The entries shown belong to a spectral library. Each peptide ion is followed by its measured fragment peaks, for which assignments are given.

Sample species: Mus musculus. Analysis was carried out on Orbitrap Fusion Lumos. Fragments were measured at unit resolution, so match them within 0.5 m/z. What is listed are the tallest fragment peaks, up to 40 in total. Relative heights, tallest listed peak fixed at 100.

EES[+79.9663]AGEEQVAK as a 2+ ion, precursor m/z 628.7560
Mz=129.2 intensity=33.8 ann=y1-H2O
Mz=130.2 intensity=23.6
Mz=147.1 intensity=48.9 ann=y1
Mz=159.1 intensity=10.5
Mz=187.1 intensity=10.6
Mz=198.2 intensity=11.4
Mz=200.2 intensity=10.4 ann=y2-H2O
Mz=218.2 intensity=47.5 ann=y2
Mz=223.1 intensity=10.9
Mz=224.1 intensity=10.9
Mz=231.1 intensity=20.9 ann=a2
Mz=241.2 intensity=23.2 ann=b2-H2O
Mz=242.1 intensity=11.2
Mz=248.2 intensity=15.4
Mz=258.1 intensity=16.0
Mz=259.1 intensity=15.5 ann=b2
Mz=298.2 intensity=13.5
Mz=310.2 intensity=40.7
Mz=317.3 intensity=31.4 ann=y3
Mz=335.2 intensity=26.8
Mz=353.2 intensity=100.0
Mz=354.1 intensity=12.5
Mz=369.2 intensity=12.5
Mz=381.2 intensity=28.4
Mz=387.2 intensity=9.6
Mz=426.2 intensity=10.5
Mz=428.2 intensity=17.4 ann=y4-NH3
Mz=438.2 intensity=20.5
Mz=444.2 intensity=31.3
Mz=445.2 intensity=22.1
Mz=515.3 intensity=10.8 ann=y10-H3PO4++
Mz=543.2 intensity=10.8
Mz=556.3 intensity=9.8 ann=y5-H2O
Mz=567.2 intensity=17.8
Mz=574.3 intensity=28.0 ann=y5
Mz=703.3 intensity=25.3 ann=y6
Mz=742.4 intensity=10.2
Mz=760.4 intensity=71.0 ann=y7
Mz=761.3 intensity=26.3 ann=y7 isotope
Mz=900.4 intensity=16.9 ann=y9-H3PO4
Chance of being right: 99%

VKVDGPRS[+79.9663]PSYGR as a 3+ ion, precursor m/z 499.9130
Mz=129.0 intensity=100.0
Mz=130.1 intensity=10.6
Mz=136.1 intensity=8.5 ann=Imm-Y
Mz=175.1 intensity=5.9 ann=y1
Mz=183.1 intensity=6.8
Mz=228.1 intensity=8.1 ann=b2
Mz=256.2 intensity=6.8
Mz=353.3 intensity=5.8
Mz=380.1 intensity=7.3
Mz=395.2 intensity=5.1 ann=y3
Mz=434.6 intensity=6.1
Mz=451.4 intensity=7.2
Mz=471.0 intensity=9.6
Mz=472.1 intensity=6.5
Mz=479.9 intensity=70.3 ann=y9-H3PO4++
Mz=480.9 intensity=7.2
Mz=482.2 intensity=5.3
Mz=488.9 intensity=55.6
Mz=495.2 intensity=5.3
Mz=519.9 intensity=7.1
Mz=528.9 intensity=40.6 ann=y9++
Mz=529.8 intensity=5.5
Mz=537.4 intensity=13.4 ann=y10-H3PO4++
Mz=538.4 intensity=4.8
Mz=546.4 intensity=11.8
Mz=551.5 intensity=12.1
Mz=577.8 intensity=9.2
Mz=578.6 intensity=4.7
Mz=579.3 intensity=34.1 ann=y5
Mz=580.2 intensity=9.5 ann=y5 isotope
Mz=586.7 intensity=33.1 ann=y10++
Mz=587.3 intensity=35.4
Mz=594.3 intensity=10.2
Mz=595.6 intensity=20.0
Mz=596.3 intensity=17.9 ann=b6
Mz=600.8 intensity=6.8
Mz=636.0 intensity=20.2 ann=y11++
Mz=648.3 intensity=4.9 ann=y6-H3PO4
Mz=650.9 intensity=17.2 ann=y12-H3PO4++
Mz=659.7 intensity=6.6
Chance of being right: 98%

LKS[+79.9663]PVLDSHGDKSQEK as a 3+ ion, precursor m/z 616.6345
Mz=129.2 intensity=100.0 ann=y1-H2O
Mz=130.1 intensity=25.2
Mz=147.2 intensity=24.8 ann=y1
Mz=169.1 intensity=13.0
Mz=175.2 intensity=12.6
Mz=197.2 intensity=12.2
Mz=198.2 intensity=15.8
Mz=225.1 intensity=19.3 ann=b2-NH3
Mz=229.1 intensity=11.4
Mz=240.2 intensity=15.4
Mz=242.2 intensity=28.9 ann=b2
Mz=243.2 intensity=42.7
Mz=258.1 intensity=31.7 ann=y2-H2O
Mz=261.2 intensity=19.4
Mz=266.2 intensity=24.8
Mz=276.2 intensity=32.3 ann=y2
Mz=284.2 intensity=8.7
Mz=289.2 intensity=8.3
Mz=311.2 intensity=18.0 ann=b3-H3PO4 or b6-H3PO4++
Mz=342.2 intensity=23.4
Mz=372.2 intensity=11.6
Mz=375.2 intensity=55.4
Mz=390.2 intensity=16.3
Mz=400.2 intensity=12.5
Mz=425.3 intensity=10.2
Mz=471.3 intensity=11.7
Mz=494.3 intensity=8.7
Mz=504.3 intensity=10.0
Mz=519.2 intensity=13.7
Mz=566.0 intensity=11.2 ann=y10++
Mz=584.7 intensity=11.4
Mz=609.1 intensity=17.1
Mz=622.5 intensity=17.0 ann=y11++
Mz=672.0 intensity=10.1 ann=y12++
Mz=720.5 intensity=24.0 ann=y13++
Mz=755.1 intensity=30.9 ann=y14-H3PO4++
Mz=756.2 intensity=9.3
Mz=791.4 intensity=13.5 ann=y7
Mz=792.3 intensity=9.9
Mz=1243.6 intensity=12.3 ann=y11
Chance of being right: 99%